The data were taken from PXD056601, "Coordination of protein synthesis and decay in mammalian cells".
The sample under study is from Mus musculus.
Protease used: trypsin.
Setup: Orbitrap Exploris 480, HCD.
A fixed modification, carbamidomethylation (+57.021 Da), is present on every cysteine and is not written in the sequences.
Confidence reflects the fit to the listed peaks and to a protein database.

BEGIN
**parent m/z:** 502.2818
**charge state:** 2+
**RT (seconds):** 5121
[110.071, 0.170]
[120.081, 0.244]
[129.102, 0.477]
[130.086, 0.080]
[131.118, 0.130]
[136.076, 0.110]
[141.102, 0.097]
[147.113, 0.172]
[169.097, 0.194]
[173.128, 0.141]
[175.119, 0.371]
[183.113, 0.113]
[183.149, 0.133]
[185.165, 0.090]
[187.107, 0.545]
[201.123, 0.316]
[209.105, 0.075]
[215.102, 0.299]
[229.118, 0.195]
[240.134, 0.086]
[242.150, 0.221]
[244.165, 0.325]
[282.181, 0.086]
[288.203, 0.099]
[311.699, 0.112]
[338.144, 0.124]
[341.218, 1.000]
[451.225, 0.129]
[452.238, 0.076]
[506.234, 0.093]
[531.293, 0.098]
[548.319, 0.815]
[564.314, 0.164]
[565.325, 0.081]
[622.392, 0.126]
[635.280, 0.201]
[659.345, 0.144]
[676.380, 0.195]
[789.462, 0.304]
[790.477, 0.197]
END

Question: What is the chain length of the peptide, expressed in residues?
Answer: Peptide length = 8 residues.

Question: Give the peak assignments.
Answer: 136.076 [immonium Y]; 175.119 [y1]; 187.107 [a2]; 215.102 [b2]; 288.203 [y2]; 341.218 [int(VLQ)]; 531.293 [y4-NH3]; 548.319 [y4]; 659.345 [y5-NH3]; 676.380 [y5]; 789.462 [y6]

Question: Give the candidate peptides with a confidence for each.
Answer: DVLQPYIR [0.99]